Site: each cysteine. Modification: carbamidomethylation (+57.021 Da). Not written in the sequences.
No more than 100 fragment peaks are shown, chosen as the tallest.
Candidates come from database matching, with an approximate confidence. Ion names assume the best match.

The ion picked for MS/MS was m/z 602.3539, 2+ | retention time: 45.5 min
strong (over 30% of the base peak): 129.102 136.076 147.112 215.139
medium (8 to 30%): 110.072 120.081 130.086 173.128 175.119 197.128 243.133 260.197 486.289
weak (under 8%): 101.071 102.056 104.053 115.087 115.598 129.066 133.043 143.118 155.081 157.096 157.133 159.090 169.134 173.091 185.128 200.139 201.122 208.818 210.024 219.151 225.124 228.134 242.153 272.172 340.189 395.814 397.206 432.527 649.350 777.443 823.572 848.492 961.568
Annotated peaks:
| m/z | ion |
|---|---|
| 147.11 | y1 +K |
| 260.20 | y2 +I |
| 486.29 | y4 +PE |
| 649.35 | y5 +Y |
| 777.44 | y6 +K |
| 848.49 | y7 +A |
| 961.57 | y8 +L |
| 243.13 | b2 +EI |
| 129.10 | y1-H2O |
| 130.09 | y1-NH3 |
| 225.12 | b2-H2O |
| 102.06 | a1 |
| 215.14 | a2 |
| 157.13 | int LA-CO |
| 185.13 | int LA |
| 200.14 | int AK |
| 136.08 | imm. Y |
Candidate sequences:
1. EILAKYPEIK	99%
Calculated monoisotopic mass: 1202.6911 Da | Measured neutral mass: 1202.693 Da

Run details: organism=Homo sapiens. Experimental condition: material: colon tissue; method: LC-MS/MS, Q Exactive HF. Digestion protease: trypsin. Spectra were acquired by HCD fragmentation.